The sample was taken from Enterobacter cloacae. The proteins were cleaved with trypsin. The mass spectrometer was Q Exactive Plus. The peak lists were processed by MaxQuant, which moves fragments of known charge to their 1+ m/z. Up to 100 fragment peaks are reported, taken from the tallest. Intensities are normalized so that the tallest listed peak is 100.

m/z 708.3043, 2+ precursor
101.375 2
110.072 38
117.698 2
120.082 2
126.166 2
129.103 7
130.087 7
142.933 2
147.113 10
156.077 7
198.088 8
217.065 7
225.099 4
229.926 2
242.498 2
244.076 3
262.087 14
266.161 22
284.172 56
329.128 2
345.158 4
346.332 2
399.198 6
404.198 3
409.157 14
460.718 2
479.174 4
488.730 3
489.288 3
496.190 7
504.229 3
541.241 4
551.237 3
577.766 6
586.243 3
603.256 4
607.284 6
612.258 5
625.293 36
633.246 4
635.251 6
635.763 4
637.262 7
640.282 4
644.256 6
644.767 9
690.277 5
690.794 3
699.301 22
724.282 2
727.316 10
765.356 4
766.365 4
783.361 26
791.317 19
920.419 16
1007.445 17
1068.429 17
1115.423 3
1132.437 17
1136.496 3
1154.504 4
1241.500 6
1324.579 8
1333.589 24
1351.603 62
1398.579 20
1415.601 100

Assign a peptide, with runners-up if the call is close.
#1 M(ox)NFSHGTPEDHK [secure]

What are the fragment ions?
[(147.113, "y(1)"), (284.172, "y(2)"), (399.198, "y(3)"), (625.293, "y(5)"), (783.361, "y(7)"), (920.419, "y(8)"), (460.718, "y(8)++"), (1007.445, "y(9)"), (504.229, "y(9)++"), (1154.504, "y(10)"), (577.766, "y(10)++"), (262.087, "b(2)"), (409.157, "b(3)"), (496.190, "b(4)"), (633.246, "b(5)"), (690.277, "b(6)"), (791.317, "b(7)"), (1132.437, "b(10)"), (635.251, "b(11)++"), (129.103, "y(1)-H2O"), (130.087, "y(1)-NH3"), (266.161, "y(2)-H2O"), (607.284, "y(5)-H2O"), (765.356, "y(7)-H2O"), (1136.496, "y(10)-H2O"), (198.088, "b(2)-CH4SO"), (244.076, "b(2)-H2O"), (345.158, "b(3)-CH4SO"), (727.316, "b(7)-CH4SO"), (1115.423, "b(10)-NH3"), (699.301, "prec-H2O++"), (1415.601, "prec"), (225.099, "internal SH"), (110.072, "imm(H)"), (120.082, "imm(F)")]

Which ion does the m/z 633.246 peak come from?
The signal at m/z 633.246 corresponds to b(5), namely the first 5 residues (MNFSH), charge 1+.

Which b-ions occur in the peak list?
b2, b3, b4, b5, b6, b7, b10 and b11.

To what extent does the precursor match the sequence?
Theoretical m/z 708.3041; mass error +0.3 ppm.